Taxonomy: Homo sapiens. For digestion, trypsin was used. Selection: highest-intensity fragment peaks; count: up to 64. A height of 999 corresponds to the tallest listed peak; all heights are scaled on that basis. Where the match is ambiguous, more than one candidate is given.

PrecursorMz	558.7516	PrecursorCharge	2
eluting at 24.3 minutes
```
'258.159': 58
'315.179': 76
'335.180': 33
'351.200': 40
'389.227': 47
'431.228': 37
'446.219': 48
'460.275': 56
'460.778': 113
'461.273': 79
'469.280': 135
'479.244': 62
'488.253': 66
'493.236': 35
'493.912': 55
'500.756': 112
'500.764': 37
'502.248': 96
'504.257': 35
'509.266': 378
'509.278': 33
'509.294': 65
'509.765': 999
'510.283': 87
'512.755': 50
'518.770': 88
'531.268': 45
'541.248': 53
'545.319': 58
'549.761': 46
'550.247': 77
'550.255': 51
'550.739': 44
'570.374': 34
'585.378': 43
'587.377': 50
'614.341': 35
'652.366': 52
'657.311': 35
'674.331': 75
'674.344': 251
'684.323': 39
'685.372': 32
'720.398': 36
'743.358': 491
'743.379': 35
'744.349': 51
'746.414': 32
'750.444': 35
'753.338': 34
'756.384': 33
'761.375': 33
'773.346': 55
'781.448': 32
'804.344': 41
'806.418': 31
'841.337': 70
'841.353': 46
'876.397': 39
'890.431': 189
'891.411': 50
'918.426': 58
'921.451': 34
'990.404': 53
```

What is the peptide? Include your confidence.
{"KFS(+79.97)WGQQR": "99%"}

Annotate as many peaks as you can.
b2-H2O = 258.159; y3 = 431.228; y4 = 488.253; parent-H3PO4(2+) = 509.765; b4-H3PO4 = 531.268; parent-NH3(2+) = 550.247; y5-NH3 = 657.311; y5 = 674.331; y6-H3PO4 = 743.358; y6 = 841.337; y7-H3PO4 = 890.431